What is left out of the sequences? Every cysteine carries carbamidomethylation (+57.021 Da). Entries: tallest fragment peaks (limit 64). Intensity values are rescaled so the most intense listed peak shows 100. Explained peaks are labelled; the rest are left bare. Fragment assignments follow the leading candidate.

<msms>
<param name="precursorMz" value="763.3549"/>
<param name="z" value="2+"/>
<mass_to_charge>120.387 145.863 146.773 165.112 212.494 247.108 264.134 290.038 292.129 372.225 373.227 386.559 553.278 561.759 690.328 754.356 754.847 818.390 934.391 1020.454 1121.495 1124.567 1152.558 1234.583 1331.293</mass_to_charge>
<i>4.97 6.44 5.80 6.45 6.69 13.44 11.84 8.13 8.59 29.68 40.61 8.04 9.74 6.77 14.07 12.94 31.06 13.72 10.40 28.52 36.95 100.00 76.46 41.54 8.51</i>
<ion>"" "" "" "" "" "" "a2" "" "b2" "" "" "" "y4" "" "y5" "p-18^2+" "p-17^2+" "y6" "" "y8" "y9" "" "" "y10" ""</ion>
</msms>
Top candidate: QYLTSDQHYTNR
Conf.: high, 99%
Elemental formula: C65H96N20O23 | Monoisotopic mass: 1524.6957 Da | Mass error: -0.3 ppm | Intensity explained: 39% | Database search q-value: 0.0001 | Species: Trichoplusia ni | Residues whose order the peaks leave open: Q1-Y2, S5-D6, Y9-R12

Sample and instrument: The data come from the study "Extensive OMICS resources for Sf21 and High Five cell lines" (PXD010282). The study covers Spodoptera frugiperda and Trichoplusia ni. Experimental condition: strain: High Five; material: cells; extract: tryptic peptides, high pH reversed-phase prefractionated; method: MaxQuant Andromeda peak list, HCD FTMS. The digesting enzyme was trypsin. Fragment peaks have been charge-reduced to 1+ wherever their charge could be determined.